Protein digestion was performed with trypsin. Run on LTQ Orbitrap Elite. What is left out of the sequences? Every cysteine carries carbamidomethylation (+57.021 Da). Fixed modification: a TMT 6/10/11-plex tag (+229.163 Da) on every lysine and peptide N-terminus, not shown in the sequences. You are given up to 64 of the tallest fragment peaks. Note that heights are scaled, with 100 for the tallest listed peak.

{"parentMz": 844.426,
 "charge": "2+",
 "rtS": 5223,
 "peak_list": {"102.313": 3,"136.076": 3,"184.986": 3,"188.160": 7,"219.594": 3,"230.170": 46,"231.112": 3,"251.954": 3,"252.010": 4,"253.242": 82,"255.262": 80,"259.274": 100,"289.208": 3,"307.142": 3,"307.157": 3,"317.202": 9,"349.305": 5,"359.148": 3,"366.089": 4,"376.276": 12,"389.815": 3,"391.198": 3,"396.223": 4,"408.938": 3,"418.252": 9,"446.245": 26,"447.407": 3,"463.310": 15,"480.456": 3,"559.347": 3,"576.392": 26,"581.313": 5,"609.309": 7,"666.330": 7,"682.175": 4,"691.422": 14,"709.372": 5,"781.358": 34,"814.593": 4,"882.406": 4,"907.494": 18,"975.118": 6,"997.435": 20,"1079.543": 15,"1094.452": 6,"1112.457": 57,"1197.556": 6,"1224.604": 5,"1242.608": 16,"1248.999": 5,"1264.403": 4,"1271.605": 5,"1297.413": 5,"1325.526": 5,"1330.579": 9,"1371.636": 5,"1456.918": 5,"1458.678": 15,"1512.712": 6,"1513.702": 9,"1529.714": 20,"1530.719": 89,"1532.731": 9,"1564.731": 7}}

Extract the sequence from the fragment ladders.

The 2+ precursor ion, m/z 844.426, has neutral mass 1686.837 Da.

Start at 19.018 (water plus a proton) and follow the y series from the C-terminus:
y1 376.276: +357.258 = K(+229.16)
y2 463.310: +87.034 = S
y3 576.392: +113.082 = L/I
y4 691.422: +115.030 = D
y6 907.494: +216.072 = a gap that fits D + T, or E + S (order open)
y8 1079.543: +172.049 = a gap that fits D + G (order open)
y9 1242.608: +163.065 = Y
Remaining mass between the last y ion and MH+: 445.24 = a gap that fits D + T, or E + S, after taking off the terminal +229.16 (order open)

We read the b series from the N-terminus, starting from a proton (1.007):
b1 317.202: +316.195 = S with the terminal +229.16
b2 446.245: +129.043 = E
b3 609.309: +163.064 = Y
b4 666.330: +57.021 = G
b5 781.358: +115.028 = D
b6 882.406: +101.048 = T
b7 997.435: +115.029 = D
b8 1112.457: +115.022 = D
Taking water and the last b ion from MH+ leaves 557.38 = a gap that this step does not resolve

The peptide SEYGDTDDISK is the match, with a theoretical mass of 1686.835 Da. The mass differences alone cannot distinguish L from I.

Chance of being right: 0.99
Annotation: b8 at 1112.457, whole tag at 230.170, b5 at 781.358, b2 at 446.245, y3 at 576.392, b7 at 997.435, y6 at 907.494, y9 at 1242.608, y8 at 1079.543, y2 at 463.310, y4 at 691.422, y1 at 376.276, b1 at 317.202, a2 at 418.252, b4 at 666.330, b3 at 609.309, b8-H2O at 1094.452, y9-H2O at 1224.604, a3 at 581.313, b6 at 882.406, a1 at 289.208, imm(Y) at 136.076